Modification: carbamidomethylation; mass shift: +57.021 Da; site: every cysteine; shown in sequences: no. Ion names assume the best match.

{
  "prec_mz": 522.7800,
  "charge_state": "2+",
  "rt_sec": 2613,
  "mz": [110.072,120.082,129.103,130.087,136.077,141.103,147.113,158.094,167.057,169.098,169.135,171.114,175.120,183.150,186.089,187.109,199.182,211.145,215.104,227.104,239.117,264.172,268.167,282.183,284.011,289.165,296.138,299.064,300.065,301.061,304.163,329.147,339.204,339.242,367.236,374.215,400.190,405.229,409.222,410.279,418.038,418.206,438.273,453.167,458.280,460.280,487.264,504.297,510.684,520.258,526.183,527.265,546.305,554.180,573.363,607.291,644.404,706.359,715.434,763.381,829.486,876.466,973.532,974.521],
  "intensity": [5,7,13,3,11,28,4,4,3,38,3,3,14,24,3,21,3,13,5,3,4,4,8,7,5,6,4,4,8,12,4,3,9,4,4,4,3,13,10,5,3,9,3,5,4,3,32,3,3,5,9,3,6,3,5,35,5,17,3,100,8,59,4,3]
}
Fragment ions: 175.120 y1 +R | 405.229 y3 +MV | 520.258 y4 +D | 607.291 y5 +S | 706.359 y6 +V | 763.381 y7 +G | 876.466 y8 +L | 487.264 y9++ +P | 169.098 b2 +AP | 282.183 b3 +L | 339.204 b4 +G | 438.273 b5 +V | 158.094 y1-NH3 | 264.172 b3-H2O | 141.103 a2 | 410.279 a5 | 171.114 int. LG | 183.150 int. PL-CO | 187.109 int. VS | 211.145 int. PL | 268.167 int. PLG | 367.236 int. PLGV
Rank 1: APLGVSDMVR, probability 90%
PTMs: none; Elemental formula: C44H77N13O14S; Theoretical neutral mass: 1043.5434 Da; Precursor mass error: +2.0 ppm; Backbone bonds with an ion: 8 of 9; Stretches of unproven order: M8-V9

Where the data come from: This one is from Homo sapiens. Fragmentation: HCD.